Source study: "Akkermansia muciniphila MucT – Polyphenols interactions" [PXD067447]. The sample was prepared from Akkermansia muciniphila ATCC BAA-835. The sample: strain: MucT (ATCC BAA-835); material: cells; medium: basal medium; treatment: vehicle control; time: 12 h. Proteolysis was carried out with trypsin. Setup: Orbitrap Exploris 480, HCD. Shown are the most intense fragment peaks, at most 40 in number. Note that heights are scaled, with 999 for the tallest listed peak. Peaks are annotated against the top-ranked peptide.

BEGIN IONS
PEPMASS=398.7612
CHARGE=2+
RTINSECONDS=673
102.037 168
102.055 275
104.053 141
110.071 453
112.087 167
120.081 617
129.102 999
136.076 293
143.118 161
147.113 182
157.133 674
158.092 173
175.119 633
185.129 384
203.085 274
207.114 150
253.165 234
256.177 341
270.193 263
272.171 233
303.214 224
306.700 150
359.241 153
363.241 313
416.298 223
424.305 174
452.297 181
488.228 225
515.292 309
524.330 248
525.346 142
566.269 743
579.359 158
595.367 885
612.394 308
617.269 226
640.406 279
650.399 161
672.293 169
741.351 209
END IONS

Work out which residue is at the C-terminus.
Arginine, R.

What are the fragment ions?
175.119	y1 +R
272.171	y2 +P
612.394	y5 +ALR
306.700	y5 2+
363.241	y6 2+ +L
185.129	b2 +AL
525.346	b5 +ALR
158.092	y1-NH3
524.330	y4-NH3
595.367	y5-NH3
157.133	a2
112.087	Imm-R-NH3

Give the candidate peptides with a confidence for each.
ALALRPR [very likely]

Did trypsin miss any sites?
Count: 0.